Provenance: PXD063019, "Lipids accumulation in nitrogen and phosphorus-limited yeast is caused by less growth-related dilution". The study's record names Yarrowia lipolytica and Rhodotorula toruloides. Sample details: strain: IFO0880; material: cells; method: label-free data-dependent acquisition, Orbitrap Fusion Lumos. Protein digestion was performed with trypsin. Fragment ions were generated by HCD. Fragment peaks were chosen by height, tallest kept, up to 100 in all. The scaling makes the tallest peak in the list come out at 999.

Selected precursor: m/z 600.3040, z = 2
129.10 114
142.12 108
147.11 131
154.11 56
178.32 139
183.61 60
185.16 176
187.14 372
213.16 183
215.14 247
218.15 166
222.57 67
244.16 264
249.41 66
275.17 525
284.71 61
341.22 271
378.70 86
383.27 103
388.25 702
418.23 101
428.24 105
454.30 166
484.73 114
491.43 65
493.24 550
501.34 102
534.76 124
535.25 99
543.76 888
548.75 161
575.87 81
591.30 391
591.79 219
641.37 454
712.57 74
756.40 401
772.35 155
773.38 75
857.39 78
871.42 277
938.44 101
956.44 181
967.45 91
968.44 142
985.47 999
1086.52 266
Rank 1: LTNDDGRPSPK (prob. 99%)
PTMs: none | Elemental formula: C49H82N16O19 | Share of listed intensity explained: 65% | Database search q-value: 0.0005 | Measured neutral mass: 1198.593 Da | Cleavage: one end was not made by the enzyme | Residues whose order the peaks leave open: G6-R7, P8-S9
Ion assignments: 129.10 is y1-H2O; 147.11 is y1; 187.14 is a2; 215.14 is b2; 244.16 is y2; 378.70 is y7++; 428.24 is y4; 484.73 is y9-NH3++; 493.24 is y9++; 534.76 is y10-H2O++; 535.25 is y10-NH3++; 543.76 is y10++; 591.30 is p-H2O++; 591.79 is p-NH3++; 641.37 is y6; 756.40 is y7; 772.35 is b7; 871.42 is y8; 938.44 is b9-H2O; 956.44 is b9; 967.45 is y9-H2O; 968.44 is y9-NH3; 985.47 is y9; 1086.52 is y10